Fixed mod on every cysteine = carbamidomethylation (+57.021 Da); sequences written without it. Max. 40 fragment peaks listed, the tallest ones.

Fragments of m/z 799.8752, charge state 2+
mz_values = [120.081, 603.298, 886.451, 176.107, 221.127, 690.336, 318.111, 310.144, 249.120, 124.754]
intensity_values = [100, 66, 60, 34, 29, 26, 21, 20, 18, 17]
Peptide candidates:
* FTGEMFPVSPETEK (90%)
Modifications: none; Calculated mass: 1597.7334 Da; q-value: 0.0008
Peak labels:
- imm. F, 120.08
- a2, 221.13
- b2, 249.12
- int. GEM, 318.11
- y5, 603.30
- y6, 690.34
- y8, 886.45

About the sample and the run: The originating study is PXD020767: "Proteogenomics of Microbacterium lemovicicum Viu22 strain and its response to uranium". This one is from Microbacterium sp. LEw-1055. The digest was prepared with trypsin. The instrument used was Q Exactive HF.